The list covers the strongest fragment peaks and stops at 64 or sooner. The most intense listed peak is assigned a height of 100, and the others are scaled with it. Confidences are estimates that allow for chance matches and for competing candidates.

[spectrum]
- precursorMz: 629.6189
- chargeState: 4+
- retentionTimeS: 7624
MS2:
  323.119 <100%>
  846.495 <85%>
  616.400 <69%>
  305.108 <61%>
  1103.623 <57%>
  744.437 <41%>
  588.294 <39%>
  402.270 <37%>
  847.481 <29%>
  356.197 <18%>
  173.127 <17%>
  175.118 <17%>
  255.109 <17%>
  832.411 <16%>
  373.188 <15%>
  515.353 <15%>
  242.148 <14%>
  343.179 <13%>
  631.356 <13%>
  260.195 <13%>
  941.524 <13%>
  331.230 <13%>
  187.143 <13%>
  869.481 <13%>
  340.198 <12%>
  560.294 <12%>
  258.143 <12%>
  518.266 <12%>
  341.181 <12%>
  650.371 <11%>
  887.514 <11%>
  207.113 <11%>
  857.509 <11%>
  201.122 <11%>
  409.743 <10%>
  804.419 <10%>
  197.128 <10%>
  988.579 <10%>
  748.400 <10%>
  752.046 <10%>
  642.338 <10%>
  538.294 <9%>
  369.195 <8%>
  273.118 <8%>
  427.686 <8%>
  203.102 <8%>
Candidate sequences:
#1 GIANSILIKFNQIGSLTETLAAIK 90%
Modified residues: none
Molecular formula: C114H195N29O34
Theoretical neutral mass: 2514.4421 Da
Precursor mass error: +1.7 ppm
Share of listed intensity explained: 40%
Backbone bonds with an ion: 9 of 23
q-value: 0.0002
Source protein: Enolase (eno, P0A6Q1)
Measured neutral mass: 2514.446 Da
Fragment annotation:
242.15 b3
255.11 internal ANS-18
258.14 internal IGS
260.20 y2
273.12 internal ANS
331.23 y3
402.27 y4
515.35 y5
518.27 internal KFNQ
538.29 b6-18
616.40 y6
650.37 b12^2+
846.50 y8
941.52 b18-18^2+
1103.62 y11

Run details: Species in the dataset: Escherichia coli and Bacillus subtilis subsp. subtilis 6051-HGW. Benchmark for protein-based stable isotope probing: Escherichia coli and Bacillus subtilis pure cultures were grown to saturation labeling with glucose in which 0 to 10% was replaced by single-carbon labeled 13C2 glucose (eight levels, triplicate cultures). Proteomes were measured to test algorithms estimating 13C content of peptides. Sample conditions: strain: K12; material: cells; medium: M9 minimal medium with glucose; treatment: glucose-2-13C labeling; dose: 0% 13C2 glucose (natural abundance). Proteolysis: trypsin. Instrument used: Q Exactive Plus. Fragmentation used: HCD.